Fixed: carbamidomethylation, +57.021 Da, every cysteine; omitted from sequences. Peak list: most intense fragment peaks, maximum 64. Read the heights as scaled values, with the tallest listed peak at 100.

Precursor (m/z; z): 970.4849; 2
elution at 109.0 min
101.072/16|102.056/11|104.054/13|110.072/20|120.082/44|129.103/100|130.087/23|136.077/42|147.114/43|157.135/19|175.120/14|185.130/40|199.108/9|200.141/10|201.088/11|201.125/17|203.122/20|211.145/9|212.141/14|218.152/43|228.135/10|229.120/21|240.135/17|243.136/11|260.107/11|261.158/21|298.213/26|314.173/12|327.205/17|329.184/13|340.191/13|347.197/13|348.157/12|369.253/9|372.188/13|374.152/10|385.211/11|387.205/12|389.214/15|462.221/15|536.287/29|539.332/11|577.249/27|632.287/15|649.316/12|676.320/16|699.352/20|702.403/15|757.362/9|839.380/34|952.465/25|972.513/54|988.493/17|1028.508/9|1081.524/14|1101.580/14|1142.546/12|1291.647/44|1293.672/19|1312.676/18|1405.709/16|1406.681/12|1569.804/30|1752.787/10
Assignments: 147.114 y1, 218.152 y2, 347.197 y3, 462.221 y4, 577.249 y5, 676.320 y6, 839.380 y7, 952.465 y8, 1081.524 y9, 1291.647 y11, 1405.709 y12, 649.316 b5, 988.493 b8, 1101.580 b9, 129.103 y1-H2O, 130.087 y1-NH3, 200.141 y2-H2O, 201.125 y2-NH3, 329.184 y3-H2O, 632.287 b5-NH3, 340.191 int PLE, 374.152 int MQN, 101.072 imm. Q, 102.056 imm. E, 104.054 imm. M, 120.082 imm. F, 136.077 imm. Y
Proposed peptide: KFMQNPLEIYVDDEAK
ID confidence: 99%
Formula: C87H134N20O28S
Monoisotopic mass: 1938.9397 Da
Mass error: +8.0 ppm
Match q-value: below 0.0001
Measured neutral mass: 1938.955 Da
Order not shown by the fragments: K1-Q4, P6-L7

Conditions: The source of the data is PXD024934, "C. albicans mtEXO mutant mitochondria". This one is from Candida albicans. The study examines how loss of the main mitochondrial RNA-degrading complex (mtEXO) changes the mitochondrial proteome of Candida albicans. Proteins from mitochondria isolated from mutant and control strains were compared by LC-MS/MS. The sample: material: isolated mitochondria; extract: FASP trypsin digest. Protease used: trypsin. Setup: LTQ Orbitrap Elite, HCD.